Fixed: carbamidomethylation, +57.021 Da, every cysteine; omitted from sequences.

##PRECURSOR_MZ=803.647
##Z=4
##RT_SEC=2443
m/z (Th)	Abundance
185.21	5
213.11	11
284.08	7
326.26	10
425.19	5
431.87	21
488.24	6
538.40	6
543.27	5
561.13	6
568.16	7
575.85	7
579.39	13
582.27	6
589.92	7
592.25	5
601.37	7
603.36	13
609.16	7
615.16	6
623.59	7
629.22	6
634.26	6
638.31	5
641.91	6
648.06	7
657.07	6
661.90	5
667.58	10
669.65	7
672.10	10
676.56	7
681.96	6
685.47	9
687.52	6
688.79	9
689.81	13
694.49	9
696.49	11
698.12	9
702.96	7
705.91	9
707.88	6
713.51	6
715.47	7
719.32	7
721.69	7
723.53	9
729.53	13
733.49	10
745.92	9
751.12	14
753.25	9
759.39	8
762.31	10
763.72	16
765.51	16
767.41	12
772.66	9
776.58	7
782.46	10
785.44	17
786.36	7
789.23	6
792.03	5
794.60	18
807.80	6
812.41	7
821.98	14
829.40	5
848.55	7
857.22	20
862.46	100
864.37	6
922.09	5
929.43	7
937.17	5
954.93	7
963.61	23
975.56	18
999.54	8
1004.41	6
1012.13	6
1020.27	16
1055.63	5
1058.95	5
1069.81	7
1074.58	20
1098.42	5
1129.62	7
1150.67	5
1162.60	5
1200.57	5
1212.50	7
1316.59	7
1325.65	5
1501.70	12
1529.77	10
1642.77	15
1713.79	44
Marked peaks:
ion	m/z
y5	579.39
y6 +D	694.49
y8 +PA	862.46
y8++	431.87
y9 +I	975.56
y10 +V	1074.58
y15++	785.44
y19+++	688.79
b2 +IV	213.11
b14	1529.77
b15 +I	1642.77
b15++	821.98
b16 +A	1713.79
b18++ +PD	963.61
b19++ +L	1020.27
a2	185.21
a14	1501.70
y7 or b14++	765.51
Top candidate: IVDGETVFDGDHDEIAPDLVVIPADGFDLK (0.99)
Modifications: none | Elemental formula: C144H219N33O50 | Calculated monoisotopic mass: 3210.5609 Da | Bonds covered: 12 of 29 | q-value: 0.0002

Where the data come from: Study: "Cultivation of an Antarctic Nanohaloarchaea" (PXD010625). Conditions of this sample: run type: fraction series; organism: Candidatus Nanohaloarchaeum antarcticus with Halorubrum lacusprofundi (enrichment co-culture); material: cells (whole cell protein extract); extract: SDS-PAGE gel slice, in-gel trypsin digest; fraction: gel slice 52-95 kDa. Proteins were digested with trypsin. MS/MS acquired on Orbitrap Fusion Lumos. Fragment tolerance: 0.5 m/z.